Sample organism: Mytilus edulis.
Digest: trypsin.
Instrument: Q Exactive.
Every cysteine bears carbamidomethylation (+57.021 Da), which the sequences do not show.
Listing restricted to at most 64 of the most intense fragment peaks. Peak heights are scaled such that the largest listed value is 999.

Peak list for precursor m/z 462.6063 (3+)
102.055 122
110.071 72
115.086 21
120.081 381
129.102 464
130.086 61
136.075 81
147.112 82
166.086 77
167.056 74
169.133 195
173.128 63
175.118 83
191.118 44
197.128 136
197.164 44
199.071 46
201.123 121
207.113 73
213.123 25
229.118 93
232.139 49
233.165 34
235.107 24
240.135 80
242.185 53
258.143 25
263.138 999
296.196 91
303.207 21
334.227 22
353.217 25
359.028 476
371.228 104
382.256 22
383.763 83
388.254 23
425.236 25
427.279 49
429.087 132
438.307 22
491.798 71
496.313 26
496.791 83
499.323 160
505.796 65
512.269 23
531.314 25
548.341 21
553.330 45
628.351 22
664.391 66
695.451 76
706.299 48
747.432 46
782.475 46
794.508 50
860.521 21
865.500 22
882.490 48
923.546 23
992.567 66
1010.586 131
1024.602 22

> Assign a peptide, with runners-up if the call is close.
KLEKPVVESLPF
Confidence: 99%
Also possible: none

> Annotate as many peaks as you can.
{"y1": 166.086, "y2": 263.138, "b2": 242.185, "b3": 371.228, "b4": 499.323, "b7": 794.508, "b8": 923.546, "b9": 1010.586, "b9^2": 505.796, "b3-H2O": 353.217, "b9-H2O": 992.567, "b9-H2O^2": 496.791, "b10-H2O^2": 553.330, "internal PVV": 296.196, "internal PVVE": 425.236, "internal PVVES": 512.269, "imm E": 102.055, "imm F": 120.081}

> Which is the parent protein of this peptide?
Galectin domain-containing protein (MEDL_66897, A0A8S3VNS3), residues 452 to 463; it is shared, with other genes numbering 1.

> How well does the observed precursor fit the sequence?
Theoretical m/z = 462.6061, thus error = +0.3 ppm.

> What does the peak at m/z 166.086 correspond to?
The identity of the m/z 166.086 peak is y1: the last residue (F), charge 1+.